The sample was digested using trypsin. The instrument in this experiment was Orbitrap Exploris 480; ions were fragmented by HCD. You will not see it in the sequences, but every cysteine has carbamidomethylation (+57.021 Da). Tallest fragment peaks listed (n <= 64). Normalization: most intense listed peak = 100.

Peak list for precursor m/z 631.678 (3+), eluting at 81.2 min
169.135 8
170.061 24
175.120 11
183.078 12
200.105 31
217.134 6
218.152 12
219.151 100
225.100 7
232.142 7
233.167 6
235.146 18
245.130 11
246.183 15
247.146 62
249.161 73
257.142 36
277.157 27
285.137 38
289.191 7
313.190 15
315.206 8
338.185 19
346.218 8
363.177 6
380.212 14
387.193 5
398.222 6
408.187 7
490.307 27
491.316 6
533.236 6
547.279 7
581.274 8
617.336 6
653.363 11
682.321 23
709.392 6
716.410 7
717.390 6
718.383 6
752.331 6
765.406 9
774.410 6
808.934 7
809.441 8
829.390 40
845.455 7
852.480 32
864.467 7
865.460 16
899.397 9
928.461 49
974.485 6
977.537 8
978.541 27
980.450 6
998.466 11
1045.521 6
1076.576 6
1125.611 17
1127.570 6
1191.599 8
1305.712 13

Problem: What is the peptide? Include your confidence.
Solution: YLAQLLDSHPQHPFVK - 0.99

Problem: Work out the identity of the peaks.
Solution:
mz,ion
246.183,y2
249.161,a2
277.157,b2
313.190,LAQ internal
490.307,y4
709.392,y12^2
808.934,y14^2
809.441,y14^2 isotope
852.480,y7
1076.576,y9
1191.599,y10

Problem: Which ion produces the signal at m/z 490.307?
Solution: That peak, m/z 490.307, is y4: the last 4 residues (PFVK), charge 1+.

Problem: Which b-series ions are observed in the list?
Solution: b2.